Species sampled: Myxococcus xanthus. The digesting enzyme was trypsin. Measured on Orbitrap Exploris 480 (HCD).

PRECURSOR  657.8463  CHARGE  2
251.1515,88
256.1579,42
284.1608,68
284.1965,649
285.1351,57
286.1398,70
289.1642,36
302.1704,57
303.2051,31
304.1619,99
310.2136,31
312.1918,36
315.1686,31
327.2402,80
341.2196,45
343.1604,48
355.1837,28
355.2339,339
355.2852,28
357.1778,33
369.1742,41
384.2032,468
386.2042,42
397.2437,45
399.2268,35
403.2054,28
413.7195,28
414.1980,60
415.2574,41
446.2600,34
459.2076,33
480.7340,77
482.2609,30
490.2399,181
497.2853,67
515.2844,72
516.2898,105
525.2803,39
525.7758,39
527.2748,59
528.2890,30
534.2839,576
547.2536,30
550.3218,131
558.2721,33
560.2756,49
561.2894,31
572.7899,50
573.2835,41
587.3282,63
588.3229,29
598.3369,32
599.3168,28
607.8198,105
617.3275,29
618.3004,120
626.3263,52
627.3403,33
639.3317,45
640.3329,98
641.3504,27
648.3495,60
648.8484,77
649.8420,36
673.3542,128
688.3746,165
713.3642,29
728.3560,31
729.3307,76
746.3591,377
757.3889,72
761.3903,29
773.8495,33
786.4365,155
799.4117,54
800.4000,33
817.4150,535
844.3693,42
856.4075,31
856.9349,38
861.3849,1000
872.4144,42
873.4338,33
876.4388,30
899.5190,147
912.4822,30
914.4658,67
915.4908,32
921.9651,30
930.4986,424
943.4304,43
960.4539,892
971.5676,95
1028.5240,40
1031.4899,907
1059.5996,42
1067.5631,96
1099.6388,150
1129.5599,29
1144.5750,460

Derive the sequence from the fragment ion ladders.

From precursor m/z 657.8463 and charge 2+, the neutral mass comes to 1313.678 Da.

y series, read from the C-terminus, starting from water plus a proton (19.018):
y2 304.1619: +285.1441 = possibly E + R, or V + W
y3 490.2399: +186.0780 = W
y4 618.3004: +128.0605 = Q
y5 746.3591: +128.0587 = Q
y6 861.3849: +115.0258 = D
y7 960.4539: +99.0690 = V
y8 1031.4899: +71.0360 = A
y9 1144.5750: +113.0851 = L/I
Gap between the last y ion and the whole peptide (MH+): 170.11 = possibly A + V, or G + L/I

Starting from a proton (1.007), the b series reads from the N-terminus:
b(n) 284.1965: +283.1892 = a stretch of undetermined residues
b(n) 355.2339: +71.0374 = A

Reading, N- to C-terminus: (170.11 Da)LAVDQQW(285.1441 Da) (unresolved stretches are given as masses). L stands for leucine or isoleucine, which have the same mass.

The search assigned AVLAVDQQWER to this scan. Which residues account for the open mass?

AV weighs 170.106, for the gap of 170.11.
ER weighs 285.144, for the gap of 285.1441.
The whole peptide comes to 1313.673 Da, against 1313.678 measured.

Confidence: confident
What each peak is: b3 = 284.1965, internal AVD = 286.1398, y2 = 304.1619, a4 = 327.2402, internal VDQ = 343.1604, b4 = 355.2339, internal LAVD = 399.2268, internal AVDQ = 414.1980, y7²⁺ = 480.7340, y3 = 490.2399, y9²⁺ = 572.7899, y4 = 618.3004, y5-NH3 = 729.3307, y5 = 746.3591, y6 = 861.3849, y7-NH3 = 943.4304, y7 = 960.4539, y8 = 1031.4899, y9 = 1144.5750
Likely co-fragmented peptide: VFHIETALNNR/2 at m/z 657.35, with y2 = 289.1642, b3 = 384.2032, y3 = 403.2054, b4 = 497.2853, y4 = 516.2898, y5 = 587.3282, b5 = 626.3263, y6 = 688.3746, y7 = 817.4150, y8 = 930.4986, y9 = 1067.5631